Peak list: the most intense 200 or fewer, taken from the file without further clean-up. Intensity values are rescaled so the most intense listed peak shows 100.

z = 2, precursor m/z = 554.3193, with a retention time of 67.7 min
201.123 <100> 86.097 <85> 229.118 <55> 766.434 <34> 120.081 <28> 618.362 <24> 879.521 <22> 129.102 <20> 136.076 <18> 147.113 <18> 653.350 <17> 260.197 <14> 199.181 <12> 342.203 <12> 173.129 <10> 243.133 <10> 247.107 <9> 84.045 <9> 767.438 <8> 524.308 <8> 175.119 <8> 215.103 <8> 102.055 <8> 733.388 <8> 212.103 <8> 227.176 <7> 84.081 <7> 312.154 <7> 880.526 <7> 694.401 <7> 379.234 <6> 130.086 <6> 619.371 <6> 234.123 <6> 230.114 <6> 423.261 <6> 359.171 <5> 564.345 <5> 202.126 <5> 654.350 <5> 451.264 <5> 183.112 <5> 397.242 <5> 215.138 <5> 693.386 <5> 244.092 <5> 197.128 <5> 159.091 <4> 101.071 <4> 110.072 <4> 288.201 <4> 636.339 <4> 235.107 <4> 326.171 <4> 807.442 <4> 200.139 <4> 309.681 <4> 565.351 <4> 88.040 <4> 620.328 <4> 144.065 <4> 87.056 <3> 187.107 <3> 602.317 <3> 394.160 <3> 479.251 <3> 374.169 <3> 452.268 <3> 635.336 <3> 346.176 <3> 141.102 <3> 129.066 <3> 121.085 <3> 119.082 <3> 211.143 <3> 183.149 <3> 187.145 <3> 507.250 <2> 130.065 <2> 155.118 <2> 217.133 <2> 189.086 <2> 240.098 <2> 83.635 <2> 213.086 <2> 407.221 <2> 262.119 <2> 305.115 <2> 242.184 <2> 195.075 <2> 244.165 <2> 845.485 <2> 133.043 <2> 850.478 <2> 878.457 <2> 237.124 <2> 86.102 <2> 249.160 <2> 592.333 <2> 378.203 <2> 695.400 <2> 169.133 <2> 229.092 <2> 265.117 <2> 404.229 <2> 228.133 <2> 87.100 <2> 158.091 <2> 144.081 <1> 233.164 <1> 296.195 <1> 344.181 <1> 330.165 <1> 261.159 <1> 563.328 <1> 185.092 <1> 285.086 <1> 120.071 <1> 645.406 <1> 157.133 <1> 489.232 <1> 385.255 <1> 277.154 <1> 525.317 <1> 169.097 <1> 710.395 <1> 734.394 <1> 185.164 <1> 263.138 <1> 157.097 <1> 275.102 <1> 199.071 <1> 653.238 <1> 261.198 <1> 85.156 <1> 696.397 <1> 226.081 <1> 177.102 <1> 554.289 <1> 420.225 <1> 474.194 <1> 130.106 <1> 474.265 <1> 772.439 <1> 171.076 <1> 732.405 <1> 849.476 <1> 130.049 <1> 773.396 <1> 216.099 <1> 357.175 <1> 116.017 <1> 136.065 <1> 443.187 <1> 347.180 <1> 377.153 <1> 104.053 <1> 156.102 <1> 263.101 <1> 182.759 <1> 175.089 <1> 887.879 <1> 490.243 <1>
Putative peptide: DLLLETYLK
Match confidence: confident, 99%
Other contenders: none
Modified residues: none | Precursor error: +1.6 ppm | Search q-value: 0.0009 | From protein: type I protein arginine methyltransferase (PSYICH_LOCUS3665, A0A9P0GAC7) | Location: 185-193
Ion assignments: 201.123 (a2), 86.097 (immonium L/I), 229.118 (b2), 766.434 (y6), 879.521 (y7), 129.102 (y1-18), 136.076 (immonium Y), 147.113 (y1), 653.350 (y5), 260.197 (y2), 199.181 (LL-28 internal), 342.203 (b3), 243.133 (LE internal), 247.107 (TY-18 internal), 84.045 (immonium E-18), 767.438 (y6 isotope), 524.308 (y4), 102.055 (immonium E), 227.176 (LL internal), 84.081 (immonium K-17), 880.526 (y7 isotope), 130.086 (y1-17), 423.261 (y3), 202.126 (a2 isotope), 654.350 (y5 isotope), 215.138 (LE-28 internal), 326.171 (LET-18 internal), 88.040 (a1), 394.160 (ETY internal), 635.336 (y5-18), 242.184 (y2-18), 237.124 (TY-28 internal), 249.160 (YL-28 internal), 378.203 (TYL internal), 265.117 (TY internal), 87.100 (immonium L/I isotope), 344.181 (LET internal), 277.154 (YL internal), 261.198 (y2 isotope)

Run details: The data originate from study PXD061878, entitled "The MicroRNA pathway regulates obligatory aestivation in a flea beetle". The specimen is from Psylliodes chrysocephalus. Whole bodies of four females pooled, urea/thiourea extraction, chloroform/methanol precipitation, trypsin digestion in RapiGest, C18 StageTip cleanup; nano-LC reversed phase on Q Exactive HF, data-dependent top-10 HCD, label-free quantification in MaxQuant. The sample: material: whole body, adult females (pool of 4). Proteins were digested with trypsin. Frag. method: HCD.